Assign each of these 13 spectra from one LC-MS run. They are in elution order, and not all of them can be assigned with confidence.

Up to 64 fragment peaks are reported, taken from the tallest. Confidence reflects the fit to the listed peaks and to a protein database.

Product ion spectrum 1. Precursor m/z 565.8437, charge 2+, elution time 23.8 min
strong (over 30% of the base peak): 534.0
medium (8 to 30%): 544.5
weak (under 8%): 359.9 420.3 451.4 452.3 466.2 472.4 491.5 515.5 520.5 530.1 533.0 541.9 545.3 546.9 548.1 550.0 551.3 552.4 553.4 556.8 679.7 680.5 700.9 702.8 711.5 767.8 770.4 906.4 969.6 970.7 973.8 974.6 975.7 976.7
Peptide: [+42.0106]-PELAVQK[+304.2071]
Posterior probability: 70%
Also possible: none
Observed mass: 1129.673 Da
Annotated peaks:
451.4	y1
452.3	y1 13C
552.4	b5
556.8	precursor-H2O 2+
973.8	y6-H2O

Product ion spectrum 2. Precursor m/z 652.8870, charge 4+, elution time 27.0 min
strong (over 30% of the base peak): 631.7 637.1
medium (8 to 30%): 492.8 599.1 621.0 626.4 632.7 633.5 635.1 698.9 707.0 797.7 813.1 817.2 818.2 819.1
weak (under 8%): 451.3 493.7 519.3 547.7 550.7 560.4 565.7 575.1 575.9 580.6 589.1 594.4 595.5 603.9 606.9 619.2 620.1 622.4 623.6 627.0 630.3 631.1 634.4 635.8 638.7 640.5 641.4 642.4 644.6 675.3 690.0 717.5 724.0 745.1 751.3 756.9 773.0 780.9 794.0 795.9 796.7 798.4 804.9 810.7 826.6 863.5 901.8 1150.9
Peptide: [+304.2071]-K[+304.2071]M[+15.9949]VNDAEPDTK[+304.2071]K[+304.2071]
Posterior probability: 90%
Also possible: none
Modified residues: a TMTpro tag on the N-terminus, a TMTpro tag on K1, oxidation on M2, a TMTpro tag on K11 and a TMTpro tag on K12 | Protein match: ATP-dependent RNA helicase DDX18 (DDX18, Q9NVP1) | Location: 116-127 | Observed mass: 2607.519 Da
Annotated peaks:
451.3	y1
492.8	y3 2+ or b3 2+
599.1	y5 2+
698.9	y7 2+
707.0	b7 2+
813.1	b9 2+

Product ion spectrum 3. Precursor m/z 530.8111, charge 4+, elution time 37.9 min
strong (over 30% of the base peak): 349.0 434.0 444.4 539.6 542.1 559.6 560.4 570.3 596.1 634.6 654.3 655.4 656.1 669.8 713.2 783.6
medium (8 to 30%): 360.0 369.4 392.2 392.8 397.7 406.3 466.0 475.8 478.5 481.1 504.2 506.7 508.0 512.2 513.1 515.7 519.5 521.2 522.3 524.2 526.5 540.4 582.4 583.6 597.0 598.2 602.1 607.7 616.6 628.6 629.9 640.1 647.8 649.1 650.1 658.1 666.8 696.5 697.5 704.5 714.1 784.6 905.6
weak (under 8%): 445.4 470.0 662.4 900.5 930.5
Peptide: [+304.2071]-K[+304.2071]EPNLFSHDAVVR
Posterior probability: 99%
Also possible: none
Modified residues: a TMTpro tag on the N-terminus and a TMTpro tag on K1 | Protein match: Proto-oncogene c-Rel (REL, Q04864) | Location: 362-374 | Observed mass: 2119.215 Da
Annotated peaks:
349.0	y6 2+ or y9 3+
369.4	b1 2+
434.0	b2 2+
444.4	y4
445.4	y4 13C
466.0	y8 2+
539.6	b4 2+
559.6	y5
560.4	y5 13C
596.1	b5 2+
669.8	b6 2+
696.5	y6
697.5	y6 13C
713.2	b7 2+
783.6	y7
784.6	y7 13C
930.5	y8

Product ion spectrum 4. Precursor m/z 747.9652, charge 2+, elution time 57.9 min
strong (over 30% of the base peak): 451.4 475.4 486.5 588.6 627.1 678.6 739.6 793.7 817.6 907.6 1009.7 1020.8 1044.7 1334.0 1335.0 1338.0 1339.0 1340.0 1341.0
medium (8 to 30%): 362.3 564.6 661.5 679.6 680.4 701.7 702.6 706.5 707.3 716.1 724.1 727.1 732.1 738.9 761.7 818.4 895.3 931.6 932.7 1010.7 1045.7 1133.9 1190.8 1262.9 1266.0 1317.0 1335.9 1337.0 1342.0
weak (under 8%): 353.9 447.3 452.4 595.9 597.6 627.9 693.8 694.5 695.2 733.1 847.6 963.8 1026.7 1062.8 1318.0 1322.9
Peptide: [+304.2071]-GILNDNIK[+304.2071]
Posterior probability: 99%
Also possible: none
Modified residues: a TMTpro tag on the N-terminus and a TMTpro tag on K8 | Protein match: Lysine-specific demethylase RSBN1L (RSBN1L, Q6PCB5) | Location: 294-301 | Observed mass: 1493.916 Da
Annotated peaks:
362.3	b1
447.3	a2
451.4	y1
452.4	y1 13C
475.4	b2
564.6	y2
588.6	b3
661.5	y3-NH3
678.6	y3
679.6	y3 13C
702.6	b4
738.9	precursor-H2O 2+
793.7	y4
817.6	b5
907.6	y5
931.6	b6
932.7	b6 13C
1020.8	y6
1026.7	b7-H2O
1044.7	b7
1045.7	b7 13C
1133.9	y7

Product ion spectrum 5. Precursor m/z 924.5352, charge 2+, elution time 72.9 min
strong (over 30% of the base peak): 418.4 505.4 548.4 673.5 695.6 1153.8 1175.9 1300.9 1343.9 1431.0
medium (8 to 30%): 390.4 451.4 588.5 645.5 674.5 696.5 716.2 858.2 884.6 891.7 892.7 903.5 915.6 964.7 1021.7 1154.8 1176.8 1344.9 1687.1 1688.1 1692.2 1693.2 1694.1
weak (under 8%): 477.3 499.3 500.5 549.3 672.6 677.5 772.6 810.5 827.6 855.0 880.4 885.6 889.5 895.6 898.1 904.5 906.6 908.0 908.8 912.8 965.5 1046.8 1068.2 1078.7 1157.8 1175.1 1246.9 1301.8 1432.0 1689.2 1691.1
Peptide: [+304.2071]-LSPAPGGPGDFPK[+304.2071]
Posterior probability: 99%
Also possible: none
Modified residues: a TMTpro tag on the N-terminus and a TMTpro tag on K13 | Protein match: Isoform 2 of Myocyte-specific enhancer factor 2B (MEF2B, Q02080-2) | Location: 323-335 | Observed mass: 1847.056 Da
Annotated peaks:
390.4	a1
418.4	b1
451.4	y1
477.3	a2
505.4	b2
548.4	y2
549.3	y2 13C
588.5	y9 2+
645.5	a4
672.6	y11 2+
673.5	b4
674.5	b4 13C
677.5	y3-H2O
695.6	y3
696.5	y3 13C
716.2	y12 2+
810.5	y4
827.6	b6
884.6	b7
885.6	b7 13C
915.6	precursor-H2O 2+
964.7	y6
1021.7	y7
1078.7	y8
1153.8	b10
1154.8	b10 13C
1157.8	y9-H2O
1175.9	y9
1176.8	y9 13C
1246.9	y10
1300.9	b11
1301.8	b11 13C
1343.9	y11
1344.9	y11 13C
1431.0	y12
1432.0	y12 13C

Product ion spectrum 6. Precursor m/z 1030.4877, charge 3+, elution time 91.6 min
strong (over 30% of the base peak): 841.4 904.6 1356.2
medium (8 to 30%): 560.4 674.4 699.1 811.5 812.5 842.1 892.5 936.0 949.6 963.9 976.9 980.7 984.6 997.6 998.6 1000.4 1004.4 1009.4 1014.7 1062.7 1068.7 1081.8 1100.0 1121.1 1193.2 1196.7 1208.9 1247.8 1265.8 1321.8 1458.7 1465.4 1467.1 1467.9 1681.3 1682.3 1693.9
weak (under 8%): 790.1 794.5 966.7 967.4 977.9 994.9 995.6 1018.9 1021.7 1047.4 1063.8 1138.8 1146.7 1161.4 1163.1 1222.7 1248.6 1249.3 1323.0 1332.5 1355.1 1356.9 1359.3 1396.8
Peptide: [+304.2071]-GPC[+57.0215]SWGLC[+57.0215]VQEDSLQAWHNGEAQR
Posterior probability: 99%
Also possible: none
Modified residues: a TMTpro tag on the N-terminus, carbamidomethylation on C3 and carbamidomethylation on C8 | Protein match: E3 ubiquitin-protein ligase TRIM65 (TRIM65, Q6PJ69) | Location: 419-442 | Observed mass: 3088.441 Da
Annotated peaks:
560.4	y5
674.4	y6
699.1	y12 2+
794.5	y7-NH3
811.5	y7
812.5	y7 13C
892.5	b5
949.6	b6
997.6	y8
998.6	y8 13C
1014.7	y17 2+
1062.7	b7
1063.8	b7 13C
1068.7	y9
1100.0	y19 2+
1196.7	y10
1208.9	b18 2+
1222.7	b8
1265.8	b19 2+
1321.8	b9
1323.0	b9 13C
1396.8	y12
1693.9	b12

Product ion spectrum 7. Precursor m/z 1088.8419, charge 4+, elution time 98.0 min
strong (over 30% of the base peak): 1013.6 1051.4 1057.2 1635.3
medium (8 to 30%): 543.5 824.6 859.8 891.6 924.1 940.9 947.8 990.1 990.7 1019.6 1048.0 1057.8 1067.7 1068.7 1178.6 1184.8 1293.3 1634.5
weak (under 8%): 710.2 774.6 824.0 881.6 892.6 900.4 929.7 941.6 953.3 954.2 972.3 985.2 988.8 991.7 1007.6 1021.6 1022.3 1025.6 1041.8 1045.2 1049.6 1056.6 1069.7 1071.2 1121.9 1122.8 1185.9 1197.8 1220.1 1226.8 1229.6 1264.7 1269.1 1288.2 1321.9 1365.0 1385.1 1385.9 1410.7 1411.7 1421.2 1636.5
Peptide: [+304.2071]-AETEHNK[+304.2071]EVAPQVSLLTQGGAAQSLVPPGASLATESR
Posterior probability: 99%
Also possible: none
Modified residues: a TMTpro tag on the N-terminus and a TMTpro tag on K7 | Protein match: A-kinase anchor protein 13 (AKAP13, Q12802) | Location: 993-1029 | Observed mass: 4351.338 Da
Annotated peaks:
543.5	y11 2+
774.6	b8 2+
824.0	b9 2+
859.8	b10 2+
891.6	y9
892.6	y9 13C
924.1	b21 3+
947.8	b22 3+
1019.6	b24 3+
1021.6	b13 2+
1057.2	b25 3+
1178.6	b16 2+
1184.8	y12
1185.9	y12 13C
1634.5	b26 2+

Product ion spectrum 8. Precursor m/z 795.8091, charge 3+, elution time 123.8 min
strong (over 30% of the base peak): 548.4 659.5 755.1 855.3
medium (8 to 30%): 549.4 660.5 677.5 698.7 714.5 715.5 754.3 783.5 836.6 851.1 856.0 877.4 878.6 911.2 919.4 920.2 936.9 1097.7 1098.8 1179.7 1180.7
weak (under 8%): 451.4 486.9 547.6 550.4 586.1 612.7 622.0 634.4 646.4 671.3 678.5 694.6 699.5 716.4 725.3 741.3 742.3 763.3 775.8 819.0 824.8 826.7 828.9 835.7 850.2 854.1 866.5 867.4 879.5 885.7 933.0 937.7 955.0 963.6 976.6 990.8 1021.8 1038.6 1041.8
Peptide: [+304.2071]-ALGIPELVNQGQALEPK[+304.2071]
Posterior probability: 99%
Also possible: none
Modified residues: a TMTpro tag on the N-terminus and a TMTpro tag on K17 | Protein match: Nuclear receptor coactivator 3 (NCOA3, Q9Y6Q9) | Location: 1075-1091 | Observed mass: 2384.405 Da
Annotated peaks:
451.4	y1
548.4	y2
659.5	b4
660.5	b4 13C
677.5	y3
678.5	y3 13C
694.6	y10 2+
855.3	b14 2+
885.7	b6
919.4	b15 2+
1097.7	b8
1098.8	b8 13C

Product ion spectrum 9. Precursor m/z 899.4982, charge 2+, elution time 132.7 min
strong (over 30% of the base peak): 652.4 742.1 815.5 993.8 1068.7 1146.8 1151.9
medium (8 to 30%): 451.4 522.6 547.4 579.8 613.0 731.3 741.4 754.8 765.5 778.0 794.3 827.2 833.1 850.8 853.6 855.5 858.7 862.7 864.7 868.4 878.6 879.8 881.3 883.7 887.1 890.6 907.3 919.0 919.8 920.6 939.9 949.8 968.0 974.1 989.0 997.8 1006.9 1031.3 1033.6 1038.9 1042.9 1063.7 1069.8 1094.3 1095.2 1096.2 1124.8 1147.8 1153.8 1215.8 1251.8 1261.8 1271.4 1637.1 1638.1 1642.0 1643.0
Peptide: [+304.2071]-TMDLPFLEASTLR
Posterior probability: 90%
Also possible: none
Modified residues: a TMTpro tag on the N-terminus | Protein match: 1-phosphatidylinositol 4,5-bisphosphate phosphodiesterase gamma-1 (PLCG1, P19174) | Location: 227-239 | Observed mass: 1796.982 Da
Annotated peaks:
547.4	y5
652.4	b3
765.5	b4
890.6	precursor-H2O 2+
1033.6	y9
1146.8	y10
1147.8	y10 13C
1251.8	b8
1261.8	y11

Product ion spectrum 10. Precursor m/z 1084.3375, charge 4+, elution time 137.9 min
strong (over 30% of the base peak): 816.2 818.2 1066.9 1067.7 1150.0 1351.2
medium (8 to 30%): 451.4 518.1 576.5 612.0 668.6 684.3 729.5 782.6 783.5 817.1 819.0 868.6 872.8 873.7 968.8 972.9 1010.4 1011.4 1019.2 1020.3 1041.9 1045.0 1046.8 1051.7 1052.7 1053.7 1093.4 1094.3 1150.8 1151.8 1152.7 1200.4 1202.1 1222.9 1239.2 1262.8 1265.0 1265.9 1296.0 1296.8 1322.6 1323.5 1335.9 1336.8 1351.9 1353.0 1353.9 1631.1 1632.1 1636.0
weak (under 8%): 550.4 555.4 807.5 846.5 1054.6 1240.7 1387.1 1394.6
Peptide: [+304.2071]-YQQQTVVAIDLAGDETIPGSSLLPGHVQAYQEAVK[+304.2071]
Posterior probability: 99%
Also possible: none
Modified residues: a TMTpro tag on the N-terminus and a TMTpro tag on K35 | Protein match: Adenosine deaminase (ADA, P00813) | Location: 172-206 | Observed mass: 4333.321 Da
Annotated peaks:
451.4	y1
550.4	y2
729.5	y18 3+
816.2	y12 2+
818.2	b12 2+
846.5	b13 2+
872.8	y13 2+
972.9	y15 2+
1041.9	y6
1045.0	y17 2+
1052.7	b6
1053.7	b6 13C
1066.9	b17-H2O 2+
1093.4	y18 2+
1150.0	y19 2+
1151.8	b7
1200.4	y20 2+
1222.9	b8 or y8-H2O
1240.7	y8
1265.0	y21 2+
1322.6	y22 2+
1335.9	b9
1336.8	b9 13C
1351.2	y23 2+
1631.1	y12
1632.1	y12 13C

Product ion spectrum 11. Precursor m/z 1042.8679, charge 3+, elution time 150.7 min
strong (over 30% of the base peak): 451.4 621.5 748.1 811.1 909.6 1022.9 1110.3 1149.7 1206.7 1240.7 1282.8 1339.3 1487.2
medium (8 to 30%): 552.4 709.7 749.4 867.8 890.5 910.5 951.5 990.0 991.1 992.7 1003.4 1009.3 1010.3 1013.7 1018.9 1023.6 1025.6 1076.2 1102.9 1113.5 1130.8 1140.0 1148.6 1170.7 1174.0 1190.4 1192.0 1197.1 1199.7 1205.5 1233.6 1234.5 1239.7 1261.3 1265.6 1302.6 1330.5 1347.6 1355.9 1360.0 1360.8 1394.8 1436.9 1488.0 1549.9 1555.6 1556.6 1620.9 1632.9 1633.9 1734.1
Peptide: [+304.2071]-ILTAERDYLDLTASNNFFVDDYAR
Posterior probability: 90%
Also possible: none
Modified residues: a TMTpro tag on the N-terminus | Protein match: UDP-glucose:glycoprotein glucosyltransferase 1 (UGGT1, Q9NYU2) | Location: 699-722 | Observed mass: 3125.582 Da
Annotated peaks:
552.4	b7 2+
709.7	y12 2+
748.1	b10 2+
890.5	b13 2+
1302.6	b20 2+
1330.5	y11-NH3
1347.6	y11
1360.0	b21 2+
1632.9	y14
1633.9	y14 13C

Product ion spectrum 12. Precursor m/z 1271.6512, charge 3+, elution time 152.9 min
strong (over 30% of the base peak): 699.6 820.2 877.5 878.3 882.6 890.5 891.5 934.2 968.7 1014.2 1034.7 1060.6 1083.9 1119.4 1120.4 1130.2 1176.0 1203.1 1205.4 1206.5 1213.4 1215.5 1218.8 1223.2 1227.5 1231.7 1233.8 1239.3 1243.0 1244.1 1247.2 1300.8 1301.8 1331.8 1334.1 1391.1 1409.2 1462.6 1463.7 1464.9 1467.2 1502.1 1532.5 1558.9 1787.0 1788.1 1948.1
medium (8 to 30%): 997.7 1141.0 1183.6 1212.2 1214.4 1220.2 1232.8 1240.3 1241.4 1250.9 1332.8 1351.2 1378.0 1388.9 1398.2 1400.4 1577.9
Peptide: [+304.2071]-DNAAVDGISLHLQDIC[+57.0215]PLLYSTDDAIC[+57.0215]SK[+304.2071]
Posterior probability: 99%
Also possible: none
Modified residues: a TMTpro tag on the N-terminus, carbamidomethylation on C16, carbamidomethylation on C27 and a TMTpro tag on K29 | Protein match: Nuclear pore complex protein Nup155 (NUP155, O75694) | Location: 848-876 | Observed mass: 3811.932 Da
Annotated peaks:
699.6	b11 2+
820.2	b13 2+
877.5	b14 2+
882.6	y5
890.5	b6
891.5	b6 13C
934.2	b15 2+
997.7	y6
1014.2	b16 2+
1060.6	b8
1119.4	b18 2+
1176.0	b19 2+
1213.4	y8
1214.4	y8 13C
1300.8	y9 or b21 2+
1334.1	y20 2+
1351.2	b22 2+
1462.6	y23 2+
1463.7	y10
1464.9	y10 13C
1502.1	b25 2+
1787.0	y13
1788.1	y13 13C

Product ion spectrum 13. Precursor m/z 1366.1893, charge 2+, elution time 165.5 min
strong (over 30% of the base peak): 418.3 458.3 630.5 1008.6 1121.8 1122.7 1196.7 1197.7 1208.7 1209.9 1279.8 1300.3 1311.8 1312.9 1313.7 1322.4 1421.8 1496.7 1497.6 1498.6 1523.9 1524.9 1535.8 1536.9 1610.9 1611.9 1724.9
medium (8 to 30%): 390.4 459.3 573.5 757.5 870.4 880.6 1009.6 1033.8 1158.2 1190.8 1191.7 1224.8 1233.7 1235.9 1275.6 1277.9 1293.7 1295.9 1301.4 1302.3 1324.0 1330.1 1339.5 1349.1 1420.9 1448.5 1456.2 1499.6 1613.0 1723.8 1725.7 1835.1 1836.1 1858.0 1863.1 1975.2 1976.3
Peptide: [+304.2071]-IPDSYQLSPDDYYILADPWR
Posterior probability: 99%
Also possible: none
Modified residues: a TMTpro tag on the N-terminus | Protein match: E3 ubiquitin-protein ligase Jade-2 (JADE2, Q9NQC1) | Location: 63-82 | Observed mass: 2730.364 Da
Annotated peaks:
390.4	a1
418.3	b1
458.3	y3
459.3	y3 13C
573.5	y4
630.5	b3
757.5	y6
870.4	y7
880.6	b5
1008.6	b6
1009.6	b6 13C
1033.8	y8
1121.8	b7
1122.7	b7 13C
1190.8	b8-H2O
1196.7	y9
1197.7	y9 13C
1208.7	b8
1209.9	b8 13C
1277.9	a9
1293.7	y10-H2O
1311.8	y10
1420.9	b10
1523.9	y12
1535.8	b11
1536.9	b11 13C
1610.9	y13
1723.8	y14
1835.1	y15-NH3
1836.1	y15-NH3 13C
1975.2	b14

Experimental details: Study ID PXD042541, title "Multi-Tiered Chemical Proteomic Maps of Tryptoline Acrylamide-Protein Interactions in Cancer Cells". Taxon: Homo sapiens. Sample conditions: strain: Ramos; material: cells. The enzyme used for digestion was trypsin. These are CID spectra. Expect fragment mass errors of up to 0.5 m/z.